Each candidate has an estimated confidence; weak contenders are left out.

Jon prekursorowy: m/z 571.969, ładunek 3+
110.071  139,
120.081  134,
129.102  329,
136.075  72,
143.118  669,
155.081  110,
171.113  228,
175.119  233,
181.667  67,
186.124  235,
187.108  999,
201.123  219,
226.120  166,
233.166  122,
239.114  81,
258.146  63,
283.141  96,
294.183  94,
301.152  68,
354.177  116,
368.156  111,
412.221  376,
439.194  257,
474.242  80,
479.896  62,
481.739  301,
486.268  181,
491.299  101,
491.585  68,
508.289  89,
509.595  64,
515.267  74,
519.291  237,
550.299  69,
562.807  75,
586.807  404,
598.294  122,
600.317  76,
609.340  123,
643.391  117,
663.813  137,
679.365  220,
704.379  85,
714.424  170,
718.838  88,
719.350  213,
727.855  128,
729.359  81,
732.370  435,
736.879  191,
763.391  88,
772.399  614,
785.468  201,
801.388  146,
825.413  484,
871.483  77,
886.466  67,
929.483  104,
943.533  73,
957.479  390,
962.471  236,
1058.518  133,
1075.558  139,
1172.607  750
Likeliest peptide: AVADGKPLHSETGYLR (confident)
Elemental formula: C75H120N22O24
Calculated monoisotopic mass: 1712.8846 Da
Share of listed intensity explained: 44%
Bond coverage: 10 of 15
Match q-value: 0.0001
Measured neutral mass: 1712.885 Da
Order not fixed by the main ion series: A1-V2, G5-K6, S10-E11, G13-L15
Peak annotations:
ion	m/z
H immonium	110.071
Y immonium	136.075
a2	143.118
b2	171.113
y1	175.119
int(GK)	186.124
int(DGK)	301.152
y8(2+)	481.739
y13(3+)	491.585
y4	508.289
y14(3+)	515.267
y10(2+)	586.807
y5	609.340
y12(2+)	679.365
y13(2+)	736.879
y14-H2O(2+)	763.391
y14(2+)	772.399
y7	825.413
b9-H2O	871.483
y8	962.471
y9	1075.558
y10	1172.607
Likely interfering peptide: THEAPPVPGAPA (2+), giving y2 187.108, b2 239.114, y3 258.146, b3 368.156, y5 412.221, b4 439.194, b7 732.370, b10 957.479

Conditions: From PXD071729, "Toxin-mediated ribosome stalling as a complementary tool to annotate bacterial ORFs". The origin of the sample is Mycobacterium tuberculosis H37Rv. Cleavage enzyme: trypsin. The mass spectrometer was Orbitrap Eclipse.